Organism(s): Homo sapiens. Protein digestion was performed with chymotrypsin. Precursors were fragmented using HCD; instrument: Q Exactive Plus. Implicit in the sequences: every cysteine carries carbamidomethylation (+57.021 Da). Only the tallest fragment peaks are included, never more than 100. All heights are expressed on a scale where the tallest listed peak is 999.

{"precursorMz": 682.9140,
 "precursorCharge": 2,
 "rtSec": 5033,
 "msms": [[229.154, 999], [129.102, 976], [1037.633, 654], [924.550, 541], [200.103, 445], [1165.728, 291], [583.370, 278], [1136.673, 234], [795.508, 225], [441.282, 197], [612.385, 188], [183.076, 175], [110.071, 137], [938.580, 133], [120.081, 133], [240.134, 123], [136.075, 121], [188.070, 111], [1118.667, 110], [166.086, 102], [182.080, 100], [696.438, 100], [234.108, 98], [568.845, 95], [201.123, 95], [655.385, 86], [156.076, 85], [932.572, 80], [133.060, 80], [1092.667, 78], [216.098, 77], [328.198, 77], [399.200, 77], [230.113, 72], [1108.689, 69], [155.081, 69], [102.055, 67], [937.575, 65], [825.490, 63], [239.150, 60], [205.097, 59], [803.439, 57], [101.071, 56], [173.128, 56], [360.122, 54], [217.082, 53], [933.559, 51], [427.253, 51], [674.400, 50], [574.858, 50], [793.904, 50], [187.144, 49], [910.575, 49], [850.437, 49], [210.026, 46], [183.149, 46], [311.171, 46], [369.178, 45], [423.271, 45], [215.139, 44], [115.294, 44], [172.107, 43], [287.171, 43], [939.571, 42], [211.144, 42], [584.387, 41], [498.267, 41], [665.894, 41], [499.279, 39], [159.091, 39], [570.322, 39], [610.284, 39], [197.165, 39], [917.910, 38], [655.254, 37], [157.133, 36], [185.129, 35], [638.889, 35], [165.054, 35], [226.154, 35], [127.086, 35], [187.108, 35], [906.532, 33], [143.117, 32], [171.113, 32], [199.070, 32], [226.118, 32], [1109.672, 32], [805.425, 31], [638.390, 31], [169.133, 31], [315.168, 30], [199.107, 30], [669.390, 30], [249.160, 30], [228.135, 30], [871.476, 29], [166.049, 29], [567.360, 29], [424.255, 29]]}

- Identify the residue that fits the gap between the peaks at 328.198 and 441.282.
  The separation is 113.084, consistent with leucine or isoleucine (L/I) at residue mass 113.084.

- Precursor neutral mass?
  1363.813 Da, where the mass equals 2 times (m/z − 1.00728).

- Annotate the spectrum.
  y2 +PL 229.15
y4 +PT 427.25
y6 +RI 696.44
y7 +V 795.51
y8 +E 924.55
y9 +I 1037.63
y10 +K 1165.73
y10^2+ 583.37
b2 +AQ 200.10
b3 +K 328.20
b4 +I 441.28
b5 +E 570.32
b6 +V 669.39
b7 +R 825.49
b8 +I 938.58
b10 +PT 1136.67
b10^2+ 568.85
y2-H2O 211.14
y8-H2O 906.53
y10-NH3^2+ 574.86
y11-H2O^2+ 638.39
y11-NH3^2+ 638.89
b2-NH3 183.08
b3-NH3 311.17
b4-H2O 423.27
b4-NH3 424.26
b10-H2O 1118.67
a2 172.11
a8 910.58
parent-NH3^2+ 674.40
internal-PT-CO 171.11
internal-PT 199.11
immonium Q 101.07
immonium E 102.06

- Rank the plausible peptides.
  1) AQKIEVRIPTPL (prob. 99%)

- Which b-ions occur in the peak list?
  b2, b3, b4, b5, b6, b7, b8 and b10.

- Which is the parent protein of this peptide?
  AP-2 complex subunit mu (AP2M1, Q96CW1), residues 317 to 328.

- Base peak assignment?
  m/z 229.154, ion y2, the last 2 residues (PL), charge 1+.